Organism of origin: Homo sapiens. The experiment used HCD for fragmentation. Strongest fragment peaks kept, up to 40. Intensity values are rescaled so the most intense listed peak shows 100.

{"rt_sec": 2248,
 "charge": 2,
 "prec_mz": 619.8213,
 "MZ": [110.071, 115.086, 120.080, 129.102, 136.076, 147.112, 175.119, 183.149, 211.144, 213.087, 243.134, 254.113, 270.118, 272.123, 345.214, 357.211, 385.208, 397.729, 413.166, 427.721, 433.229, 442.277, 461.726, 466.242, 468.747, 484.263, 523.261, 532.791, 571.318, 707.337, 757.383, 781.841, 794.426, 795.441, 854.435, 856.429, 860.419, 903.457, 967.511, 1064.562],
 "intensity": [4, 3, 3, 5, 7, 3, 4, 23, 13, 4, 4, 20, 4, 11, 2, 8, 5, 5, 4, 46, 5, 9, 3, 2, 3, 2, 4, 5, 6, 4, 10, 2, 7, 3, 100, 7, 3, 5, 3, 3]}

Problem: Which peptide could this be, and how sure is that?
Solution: SSPLPGEEPIGR
Probability: 99%

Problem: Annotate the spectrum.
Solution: y1+ at 175.119; int PL-CO at 183.149; int PL at 211.144; b3-H2O+ at 254.113; b3+ at 272.123; a4+ at 357.211; b4+ at 385.208; int PGEE at 413.166; y8++ at 427.721; y4+ at 442.277; y9++ at 484.263; y10++ at 532.791; y5+ at 571.318; y7+ at 757.383; y8+ at 854.435; y9+ at 967.511; y10+ at 1064.562

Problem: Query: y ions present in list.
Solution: y1, y4, y5, y7, y8, y9 and y10.

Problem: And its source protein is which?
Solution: E3 ubiquitin-protein ligase TRIP12 (TRIP12, Q14669), residues 1195 to 1206.